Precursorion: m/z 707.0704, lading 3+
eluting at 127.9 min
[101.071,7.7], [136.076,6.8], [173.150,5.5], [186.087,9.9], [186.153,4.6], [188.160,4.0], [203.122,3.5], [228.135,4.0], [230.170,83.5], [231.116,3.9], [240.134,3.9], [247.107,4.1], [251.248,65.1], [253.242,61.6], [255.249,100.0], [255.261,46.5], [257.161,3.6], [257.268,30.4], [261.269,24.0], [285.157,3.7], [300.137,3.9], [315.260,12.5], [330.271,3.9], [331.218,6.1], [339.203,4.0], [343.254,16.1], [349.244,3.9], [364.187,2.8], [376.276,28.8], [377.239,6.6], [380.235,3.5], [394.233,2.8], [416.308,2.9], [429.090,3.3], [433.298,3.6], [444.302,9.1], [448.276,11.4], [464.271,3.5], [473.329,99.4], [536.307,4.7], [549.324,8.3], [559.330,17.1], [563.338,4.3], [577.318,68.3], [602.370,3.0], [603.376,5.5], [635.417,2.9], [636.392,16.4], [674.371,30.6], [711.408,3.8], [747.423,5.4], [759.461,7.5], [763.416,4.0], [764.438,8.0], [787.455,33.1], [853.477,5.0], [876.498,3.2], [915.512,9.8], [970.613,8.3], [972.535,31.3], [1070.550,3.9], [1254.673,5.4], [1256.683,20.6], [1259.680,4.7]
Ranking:
#1 [+229.1629]-FAEPIQGVGGAVQYPK[+229.1629] [99%]
Modifications: a TMT 6/10/11-plex tag on the N-terminus and a TMT 6/10/11-plex tag on K16
Elemental formula: C93[13C]8H157N21[15N]2O26
Precursor error: +0.7 ppm
Backbone bonds with an ion: 11 of 15
Observed mass: 2118.189 Da
Peptide ends: one end was not made by the enzyme
Stretches of unproven order: V8-A11, V12-Q13
Fragment matches:
- 376.276: y1
- 473.329: y2
- 636.392: y3
- 377.239: b1
- 448.276: b2
- 577.318: b3
- 674.371: b4
- 787.455: b5
- 915.512: b6
- 972.535: b7
- 1256.683: b11
- 747.423: y4-NH3
- 349.244: a1
- 549.324: a3
- 759.461: a5
- 186.087: internal GGA
- 228.135: internal GAV
- 285.157: internal QGV
- 339.203: internal PIQ
- 101.071: immonium Q
- 136.076: immonium Y
- 230.170: intact tag

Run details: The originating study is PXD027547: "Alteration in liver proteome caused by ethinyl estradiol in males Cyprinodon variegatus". The biological material was derived from Cyprinodon variegatus. Sample details: run type: fraction series; material: liver; sex: male; TMT mix: 5 ethinyl estradiol 100 ng/L pools and 5 solvent control (DMSO) pools; time: 7 days exposure. Digestion: trypsin. Instrument for these spectra: LTQ Orbitrap Elite.